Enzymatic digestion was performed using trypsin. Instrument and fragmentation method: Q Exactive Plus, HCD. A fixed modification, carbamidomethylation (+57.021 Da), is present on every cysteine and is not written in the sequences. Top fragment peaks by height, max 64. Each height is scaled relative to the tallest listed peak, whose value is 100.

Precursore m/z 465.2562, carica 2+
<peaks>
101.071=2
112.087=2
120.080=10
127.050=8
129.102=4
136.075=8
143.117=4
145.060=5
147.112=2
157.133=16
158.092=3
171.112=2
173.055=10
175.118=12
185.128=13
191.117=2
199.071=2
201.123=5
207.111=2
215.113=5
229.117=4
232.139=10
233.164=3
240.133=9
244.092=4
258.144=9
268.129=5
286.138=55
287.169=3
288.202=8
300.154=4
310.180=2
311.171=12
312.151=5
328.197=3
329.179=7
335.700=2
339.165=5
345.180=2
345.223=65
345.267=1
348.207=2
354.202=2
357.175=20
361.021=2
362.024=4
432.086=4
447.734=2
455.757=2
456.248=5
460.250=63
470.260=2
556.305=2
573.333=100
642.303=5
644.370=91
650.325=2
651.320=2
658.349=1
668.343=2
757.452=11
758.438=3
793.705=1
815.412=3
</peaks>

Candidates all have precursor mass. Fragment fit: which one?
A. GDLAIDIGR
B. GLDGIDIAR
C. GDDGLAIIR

A fits best.

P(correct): 0.99
Interpreted peaks:
mz,ion
175.12,y1
232.14,y2
345.22,y3
460.25,y4
573.33,y5
287.17,y5++
644.37,y6
757.45,y7
173.06,b2
286.14,b3
357.18,b4
470.26,b5
158.09,y1-NH3
215.11,y2-NH3
328.20,y3-NH3
556.31,y5-NH3
268.13,b3-H2O
339.17,b4-H2O
145.06,a2
258.14,a3
329.18,a4
456.25,precursor-H2O++
143.12,internal IG-CO
157.13,internal LA-CO
171.11,internal IG
185.13,internal LA
201.12,internal DL-CO
229.12,internal DL
300.15,internal DLA
112.09,imm. R-NH3